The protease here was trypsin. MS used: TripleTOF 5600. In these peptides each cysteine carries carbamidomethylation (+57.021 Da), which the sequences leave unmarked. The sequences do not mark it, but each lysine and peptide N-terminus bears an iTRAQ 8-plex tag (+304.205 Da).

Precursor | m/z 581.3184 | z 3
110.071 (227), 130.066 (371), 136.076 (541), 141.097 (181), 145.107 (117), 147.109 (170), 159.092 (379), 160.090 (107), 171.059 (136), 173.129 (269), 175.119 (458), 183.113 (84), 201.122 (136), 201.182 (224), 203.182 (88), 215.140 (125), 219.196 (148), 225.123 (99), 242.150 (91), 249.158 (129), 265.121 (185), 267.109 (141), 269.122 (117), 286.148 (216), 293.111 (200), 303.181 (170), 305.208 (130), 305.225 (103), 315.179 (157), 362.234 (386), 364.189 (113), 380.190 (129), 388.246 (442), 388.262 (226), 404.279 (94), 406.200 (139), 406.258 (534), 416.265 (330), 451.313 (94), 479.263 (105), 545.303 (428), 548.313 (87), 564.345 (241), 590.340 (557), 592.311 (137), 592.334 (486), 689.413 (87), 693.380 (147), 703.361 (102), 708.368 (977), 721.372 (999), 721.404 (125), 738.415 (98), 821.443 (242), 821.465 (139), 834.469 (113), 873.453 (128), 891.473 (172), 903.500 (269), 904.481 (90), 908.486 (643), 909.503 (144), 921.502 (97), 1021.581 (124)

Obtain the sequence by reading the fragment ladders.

The precursor, m/z 581.3184 with charge state 3+, has neutral mass 1740.933 Da.

From a start of water plus a proton (19.018), the y ions read from the C-terminal end:
y1 175.119: +156.101 = R
y2 303.181: +128.062 = Q
y3 416.265: +113.084 = L/I
y4 545.303: +129.038 = E
y5 708.368: +163.065 = Y
y6 821.443: +113.075 = L/I
y7 908.486: +87.043 = S
y8 1021.581: +113.095 = L/I
Going from the last y ion to the whole peptide (MH+): 720.36 = a gap, left open

b ions read from the N-terminal end; the starting point is a proton (1.007):
b1 406.258: +405.251 = T with the terminal +304.21
b2 592.334: +186.076 = W
b3 721.372: +129.038 = E
b4 834.469: +113.097 = L/I
b5 921.502: +87.033 = S

TWELSLYELQR matches; calculated mass 1740.935 Da. The masses do not tell L from I, so that choice is not read from the ladders.

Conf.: almost certain
Peaks accounted for: 136.076 Y immonium, 159.092 W immonium, 173.129 LS-CO internal, 175.119 y1, 183.113 LS-H2O internal, 201.122 LS internal, 242.150 LQ internal, 286.148 y2-NH3, 293.111 YE internal, 303.181 y2, 364.189 SLY internal, 406.200 LYE internal, 406.258 b1, 416.265 y3, 545.303 y4, 564.345 a2, 592.334 b2, 693.380 a3, 703.361 b3-H2O, 708.368 y5, 721.372 b3, 821.443 y6, 834.469 b4, 891.473 y7-NH3, 903.500 b5-H2O, 908.486 y7, 921.502 b5, 1021.581 y8